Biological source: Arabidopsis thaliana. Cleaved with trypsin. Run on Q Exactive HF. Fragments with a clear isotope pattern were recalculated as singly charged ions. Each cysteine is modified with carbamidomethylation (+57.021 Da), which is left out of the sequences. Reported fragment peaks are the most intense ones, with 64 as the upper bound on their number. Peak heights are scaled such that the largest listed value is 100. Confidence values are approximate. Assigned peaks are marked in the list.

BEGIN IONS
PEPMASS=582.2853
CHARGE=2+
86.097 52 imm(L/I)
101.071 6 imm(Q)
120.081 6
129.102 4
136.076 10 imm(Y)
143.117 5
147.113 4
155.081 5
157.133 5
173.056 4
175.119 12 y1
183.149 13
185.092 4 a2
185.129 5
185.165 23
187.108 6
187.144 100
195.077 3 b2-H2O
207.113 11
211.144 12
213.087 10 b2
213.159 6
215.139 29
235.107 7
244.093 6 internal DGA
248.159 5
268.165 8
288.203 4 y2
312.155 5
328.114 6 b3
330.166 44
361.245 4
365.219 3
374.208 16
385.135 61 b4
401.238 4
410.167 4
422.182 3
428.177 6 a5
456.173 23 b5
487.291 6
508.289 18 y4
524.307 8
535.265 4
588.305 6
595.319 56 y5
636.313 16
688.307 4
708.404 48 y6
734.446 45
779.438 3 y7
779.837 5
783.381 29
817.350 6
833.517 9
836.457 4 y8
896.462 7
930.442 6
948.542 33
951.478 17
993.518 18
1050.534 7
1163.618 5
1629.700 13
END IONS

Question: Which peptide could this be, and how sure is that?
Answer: (pyro)-QTDGALSGYIR
Match confidence: very high, 99%

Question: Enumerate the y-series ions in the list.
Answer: y1, y2, y4, y5, y6, y7 and y8.

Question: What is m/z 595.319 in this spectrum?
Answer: m/z 595.319 corresponds to y5, i.e. the last 5 residues (SGYIR), charge 1+.